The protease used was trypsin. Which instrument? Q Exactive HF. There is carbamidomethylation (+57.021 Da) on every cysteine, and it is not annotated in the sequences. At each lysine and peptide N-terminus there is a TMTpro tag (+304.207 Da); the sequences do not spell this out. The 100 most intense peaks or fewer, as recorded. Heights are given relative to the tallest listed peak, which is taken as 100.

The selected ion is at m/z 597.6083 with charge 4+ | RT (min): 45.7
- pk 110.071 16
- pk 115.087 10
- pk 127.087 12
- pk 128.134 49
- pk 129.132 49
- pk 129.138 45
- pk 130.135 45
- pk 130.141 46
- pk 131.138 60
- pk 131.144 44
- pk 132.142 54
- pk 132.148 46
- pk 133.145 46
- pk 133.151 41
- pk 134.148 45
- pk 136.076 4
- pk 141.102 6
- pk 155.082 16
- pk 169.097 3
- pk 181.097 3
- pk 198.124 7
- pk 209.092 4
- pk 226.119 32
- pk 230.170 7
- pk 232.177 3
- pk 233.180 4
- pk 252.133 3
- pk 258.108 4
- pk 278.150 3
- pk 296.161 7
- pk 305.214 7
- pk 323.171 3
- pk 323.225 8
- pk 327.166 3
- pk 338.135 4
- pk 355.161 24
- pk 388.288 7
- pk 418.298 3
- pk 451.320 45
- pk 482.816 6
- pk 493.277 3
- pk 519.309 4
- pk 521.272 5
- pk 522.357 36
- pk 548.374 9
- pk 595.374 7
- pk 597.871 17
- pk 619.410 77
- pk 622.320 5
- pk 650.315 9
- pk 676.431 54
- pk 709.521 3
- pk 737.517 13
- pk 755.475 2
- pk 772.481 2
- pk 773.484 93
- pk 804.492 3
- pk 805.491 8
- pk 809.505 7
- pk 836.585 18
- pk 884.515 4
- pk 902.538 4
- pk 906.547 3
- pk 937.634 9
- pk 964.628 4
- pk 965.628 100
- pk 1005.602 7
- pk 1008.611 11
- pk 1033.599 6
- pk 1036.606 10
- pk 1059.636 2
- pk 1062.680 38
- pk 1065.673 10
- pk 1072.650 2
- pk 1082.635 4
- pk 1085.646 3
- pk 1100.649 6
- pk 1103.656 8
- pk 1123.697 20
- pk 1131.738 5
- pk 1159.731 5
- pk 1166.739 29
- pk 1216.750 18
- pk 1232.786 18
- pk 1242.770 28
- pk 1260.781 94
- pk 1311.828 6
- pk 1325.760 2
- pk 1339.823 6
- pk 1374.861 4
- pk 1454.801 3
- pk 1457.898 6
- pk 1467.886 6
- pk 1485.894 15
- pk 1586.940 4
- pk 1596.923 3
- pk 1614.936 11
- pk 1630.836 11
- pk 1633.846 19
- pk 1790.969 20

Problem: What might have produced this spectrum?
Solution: KVEPPTPQEPGPAK
Confidence in the match: almost certain

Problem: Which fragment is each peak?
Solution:
y1: 451.32
y2: 522.36
y3: 619.41
y4: 676.43
y5: 773.48
b1: 737.52
b2: 836.59
b3: 965.63
b4: 1062.68
b5: 1159.73
b6: 1260.78
b8: 1485.89
b9: 1614.94
y6-H2O: 884.52
b6-H2O: 1242.77
b7-H2O: 1339.82
b8-H2O: 1467.89
b9-H2O: 1596.92
a1: 709.52
a3: 937.63
a5: 1131.74
a6: 1232.79
a8: 1457.90
a9: 1586.94
internal PG-CO: 127.09
internal PA-CO: 141.10
internal PG: 155.08
internal PA: 169.10
internal PQ-CO: 198.12
internal PQ: 226.12
internal PGP: 252.13
internal QE: 258.11
internal PPT-H2O: 278.15
internal PPT: 296.16
internal PGPA: 323.17
internal TPQ: 327.17
internal PQE: 355.16
internal PPTPQ: 521.27
internal PPTPQE: 650.32
tag ion: 305.21
tag reporter: 128.13
tag reporter: 129.13
tag reporter: 129.14
tag reporter: 130.14
tag reporter: 130.14
tag reporter: 131.14
tag reporter: 131.14
tag reporter: 132.14
tag reporter: 132.15
tag reporter: 133.15
tag reporter: 133.15
tag reporter: 134.15

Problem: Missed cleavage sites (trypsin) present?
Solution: The enzyme failed to cut after K1, giving a count of 1.

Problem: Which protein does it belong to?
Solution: Myosin phosphatase Rho-interacting protein (Mprip, Q9ERE6), residues 161 to 174.